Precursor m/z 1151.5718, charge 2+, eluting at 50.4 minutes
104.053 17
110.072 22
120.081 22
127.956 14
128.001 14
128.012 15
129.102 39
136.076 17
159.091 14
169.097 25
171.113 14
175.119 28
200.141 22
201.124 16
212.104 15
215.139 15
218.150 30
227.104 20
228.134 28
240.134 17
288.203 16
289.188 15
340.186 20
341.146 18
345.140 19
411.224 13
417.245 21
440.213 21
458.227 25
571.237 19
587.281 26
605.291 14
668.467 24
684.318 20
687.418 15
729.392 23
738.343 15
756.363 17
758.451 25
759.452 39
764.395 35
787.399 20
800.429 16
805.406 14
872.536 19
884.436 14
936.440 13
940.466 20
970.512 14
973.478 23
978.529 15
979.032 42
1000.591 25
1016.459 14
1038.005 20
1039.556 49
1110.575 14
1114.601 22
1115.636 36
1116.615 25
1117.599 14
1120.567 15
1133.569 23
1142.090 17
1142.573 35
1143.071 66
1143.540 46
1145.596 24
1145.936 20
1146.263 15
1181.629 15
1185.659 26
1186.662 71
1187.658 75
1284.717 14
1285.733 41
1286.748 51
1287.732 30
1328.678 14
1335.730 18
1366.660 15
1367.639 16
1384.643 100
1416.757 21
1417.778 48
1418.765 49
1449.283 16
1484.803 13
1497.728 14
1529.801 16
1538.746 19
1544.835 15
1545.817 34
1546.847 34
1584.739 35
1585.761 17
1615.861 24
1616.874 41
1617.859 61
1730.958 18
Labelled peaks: 218.150 (y2 +AK), 289.188 (y3 +A), 417.245 (y4 +Q), 764.395 (y7 +AFE), 936.440 (y9 +GD), 1384.643 (y13), 1497.728 (y14 +L), 1584.739 (y15 +S), 973.478 (y18++ +TFL), 1038.005 (y19++ +E), 228.134 (b2 +NL), 458.227 (b4 +ET), 605.291 (b5 +F), 805.406 (b7 +LS), 1366.660 (b12), 1538.746 (b14 +GD), 129.102 (y1-H2O), 201.124 (y2-NH3), 684.318 (y13-NH3++), 440.213 (b4-H2O), 587.281 (b5-H2O), 787.399 (b7-H2O), 200.141 (a2), 1142.573 (precursor-H2O++), 1143.071 (precursor-NH3++), 120.081 (Imm-F)
Sequence: NLETFLSLPSLEGDAFEQAAK + a sodium ion in place of a proton (+21.982 Da) (site open)
ID confidence: 0.90
Runners-up: -
From protein: L-fucose transporter (Amuc_1833, B2UN40); Position in protein: 509-529; Protein's organism: Akkermansia muciniphila

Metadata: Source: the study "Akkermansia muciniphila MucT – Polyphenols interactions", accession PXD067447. The sample was sourced from Akkermansia muciniphila ATCC BAA-835. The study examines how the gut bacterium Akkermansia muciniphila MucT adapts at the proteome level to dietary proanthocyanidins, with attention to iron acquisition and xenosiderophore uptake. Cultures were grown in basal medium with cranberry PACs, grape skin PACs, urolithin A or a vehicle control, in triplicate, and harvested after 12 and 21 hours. The sample: strain: MucT (ATCC BAA-835); material: cells; medium: basal medium; treatment: vehicle control; time: 21 h. Enzyme used for proteolysis: trypsin. Acquisition: HCD on Orbitrap Exploris 480.